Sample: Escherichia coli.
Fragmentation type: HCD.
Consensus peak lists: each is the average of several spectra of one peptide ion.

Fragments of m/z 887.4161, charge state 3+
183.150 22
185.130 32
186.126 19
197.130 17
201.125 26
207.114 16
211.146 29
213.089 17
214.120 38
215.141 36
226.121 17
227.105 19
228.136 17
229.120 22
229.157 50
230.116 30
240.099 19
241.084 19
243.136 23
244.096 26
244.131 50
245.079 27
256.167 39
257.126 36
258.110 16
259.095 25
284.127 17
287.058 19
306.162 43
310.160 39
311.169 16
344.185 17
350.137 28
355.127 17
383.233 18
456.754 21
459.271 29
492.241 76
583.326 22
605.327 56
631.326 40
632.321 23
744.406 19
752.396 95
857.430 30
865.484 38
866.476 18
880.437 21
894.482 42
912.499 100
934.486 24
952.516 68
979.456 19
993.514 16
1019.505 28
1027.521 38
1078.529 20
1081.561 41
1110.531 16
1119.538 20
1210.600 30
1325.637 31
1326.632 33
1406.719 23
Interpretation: ALAFFNDEAVEQDEESLFLWMR
Estimated probability: 99%
Molecular formula: C121H174N28O38S | Matched intensity: 33% | Bonds covered: 13 of 21 | Protein match: Bifunctional aspartokinase/homoserine dehydrogenase 2 (metL, P00562) | Position in protein: 515-536
Ions assigned: 752.396 -> y5+, 492.241 -> y3+, 952.516 -> y7+, 605.327 -> y4+, 306.162 -> y2+, 1081.561 -> y8+, 256.167 -> b3+, 865.484 -> y6+, 1326.632 -> y10+ iso1, 185.130 -> b2+, 1325.637 -> y10+, 1210.600 -> y9+, 1078.529 -> b10+, 979.456 -> b9+, 866.476 -> y6+ iso1